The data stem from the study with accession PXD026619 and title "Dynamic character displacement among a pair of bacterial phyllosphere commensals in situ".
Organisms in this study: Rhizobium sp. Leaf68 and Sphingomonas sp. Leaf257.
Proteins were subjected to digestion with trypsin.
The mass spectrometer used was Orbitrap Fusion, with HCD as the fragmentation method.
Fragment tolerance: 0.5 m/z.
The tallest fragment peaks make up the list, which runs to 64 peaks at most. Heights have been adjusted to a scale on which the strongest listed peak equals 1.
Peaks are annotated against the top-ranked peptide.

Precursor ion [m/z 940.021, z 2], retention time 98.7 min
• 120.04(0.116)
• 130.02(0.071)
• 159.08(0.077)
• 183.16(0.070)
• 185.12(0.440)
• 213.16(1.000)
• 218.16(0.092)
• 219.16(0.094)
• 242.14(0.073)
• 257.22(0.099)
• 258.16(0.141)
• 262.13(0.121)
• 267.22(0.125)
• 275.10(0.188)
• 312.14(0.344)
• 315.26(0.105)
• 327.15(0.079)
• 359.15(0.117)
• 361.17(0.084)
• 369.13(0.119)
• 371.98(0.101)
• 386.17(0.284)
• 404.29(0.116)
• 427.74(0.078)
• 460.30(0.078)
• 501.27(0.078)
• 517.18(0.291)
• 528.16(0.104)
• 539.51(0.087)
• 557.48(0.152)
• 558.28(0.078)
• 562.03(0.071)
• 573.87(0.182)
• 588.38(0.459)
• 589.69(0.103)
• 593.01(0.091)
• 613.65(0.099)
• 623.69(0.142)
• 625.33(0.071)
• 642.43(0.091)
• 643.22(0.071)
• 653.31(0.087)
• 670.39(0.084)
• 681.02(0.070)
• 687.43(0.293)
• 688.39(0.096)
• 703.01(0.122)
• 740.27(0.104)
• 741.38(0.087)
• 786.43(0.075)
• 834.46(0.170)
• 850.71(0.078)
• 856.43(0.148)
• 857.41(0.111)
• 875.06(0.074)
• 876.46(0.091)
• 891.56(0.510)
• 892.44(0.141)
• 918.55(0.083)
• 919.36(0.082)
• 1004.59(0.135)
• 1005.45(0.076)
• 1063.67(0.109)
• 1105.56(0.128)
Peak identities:
| m/z | ion |
|---|---|
| 213.16 | b2 |
| 891.56 | y8 |
| 588.38 | y5 |
| 185.12 | a2 |
| 312.14 | b3 |
| 687.43 | y6 or b6 |
| 517.18 | y4 |
| 386.17 | y3-H2O |
| 275.10 | y2 |
| 834.46 | y7 |
| 258.16 | y2-NH3 |
| 892.44 | y8+i |
| 1004.59 | y9 |
| 1105.56 | y10 |
| 120.04 | imm F |
| 404.29 | y3 |
| 257.22 | y2-H2O |
| 670.39 | b6-NH3 or y6-NH3 |
| 1005.45 | y9+i |
| 130.02 | y1-NH3 |
Plausible peptides:
* IVVFNNSTLGFVALEQK (confidence 99%)
Modifications: none | Molecular formula: C87H139N21O25 | Calculated monoisotopic mass: 1878.0251 Da | Measured neutral mass: 1878.027 Da | Order taken from the database: I1-V2, F4-S7, F11-V12, Q16-K17